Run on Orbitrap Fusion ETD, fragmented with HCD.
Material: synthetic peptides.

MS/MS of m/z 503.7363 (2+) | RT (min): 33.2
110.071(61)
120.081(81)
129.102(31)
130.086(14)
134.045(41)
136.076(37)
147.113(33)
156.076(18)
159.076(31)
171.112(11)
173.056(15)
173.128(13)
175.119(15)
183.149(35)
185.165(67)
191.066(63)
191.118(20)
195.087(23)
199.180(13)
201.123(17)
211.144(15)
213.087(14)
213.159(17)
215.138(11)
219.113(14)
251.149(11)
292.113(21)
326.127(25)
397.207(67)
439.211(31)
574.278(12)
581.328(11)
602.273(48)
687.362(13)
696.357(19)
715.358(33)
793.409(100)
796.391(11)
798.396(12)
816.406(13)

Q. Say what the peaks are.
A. 110.071 is immonium H, 134.045 is y1+, 136.076 is immonium Y, 173.056 is y2-H2O+, 191.066 is y2+, 195.087 is b2+, 292.113 is y3+, 326.127 is b3+, 439.211 is b4+, 574.278 is a5+, 602.273 is b5+, 687.362 is a6+, 715.358 is b6+, 798.396 is b7-H2O+, 816.406 is b7+

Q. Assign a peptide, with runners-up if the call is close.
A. GHMLYLTGD (99%)

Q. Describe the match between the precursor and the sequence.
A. The m/z calculates to 503.7368, so the error is -0.9 ppm.

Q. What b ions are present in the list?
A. b2, b3, b4, b5, b6 and b7.

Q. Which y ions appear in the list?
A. y1, y2 and y3.

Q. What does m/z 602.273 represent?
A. m/z: 602.273 | Ion: b5+ | Description: the first 5 residues (GHMLY), charge 1+